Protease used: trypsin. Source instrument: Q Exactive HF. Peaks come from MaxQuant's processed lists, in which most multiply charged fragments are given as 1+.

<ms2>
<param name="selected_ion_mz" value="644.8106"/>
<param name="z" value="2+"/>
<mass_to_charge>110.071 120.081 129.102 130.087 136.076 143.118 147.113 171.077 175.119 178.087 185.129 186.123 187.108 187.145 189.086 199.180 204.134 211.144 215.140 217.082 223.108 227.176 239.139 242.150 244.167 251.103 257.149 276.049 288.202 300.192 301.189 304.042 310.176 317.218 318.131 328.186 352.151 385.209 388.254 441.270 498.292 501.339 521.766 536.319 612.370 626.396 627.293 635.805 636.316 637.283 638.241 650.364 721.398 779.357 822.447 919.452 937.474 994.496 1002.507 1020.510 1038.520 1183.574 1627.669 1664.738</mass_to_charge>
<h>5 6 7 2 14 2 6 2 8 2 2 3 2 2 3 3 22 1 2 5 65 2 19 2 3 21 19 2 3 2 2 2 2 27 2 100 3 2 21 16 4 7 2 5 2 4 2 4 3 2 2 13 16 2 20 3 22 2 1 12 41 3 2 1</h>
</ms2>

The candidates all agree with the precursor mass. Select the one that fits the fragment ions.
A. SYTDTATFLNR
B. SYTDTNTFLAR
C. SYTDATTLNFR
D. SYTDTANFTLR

Pick D, SYTDTANFTLR. Number of matched b and y ions: 8 for A, 7 for B, 7 for C and 10 for D.

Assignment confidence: confident, 99%
Explained peaks:
* 175.119 = y1
* 288.202 = y2
* 536.319 = y4
* 650.364 = y5
* 721.398 = y6
* 822.447 = y7
* 937.474 = y8
* 1038.520 = y9
* 251.103 = b2
* 352.151 = b3
* 1020.510 = y9-H2O
* 1183.574 = y10-H2O
* 223.108 = a2
* 635.805 = parent-H2O++
* 187.145 = int(TL-CO)
* 189.086 = int(TD-CO)
* 215.140 = int(TL)
* 217.082 = int(TD)
* 318.131 = int(TDT)
* 120.081 = imm(F)
* 136.076 = imm(Y)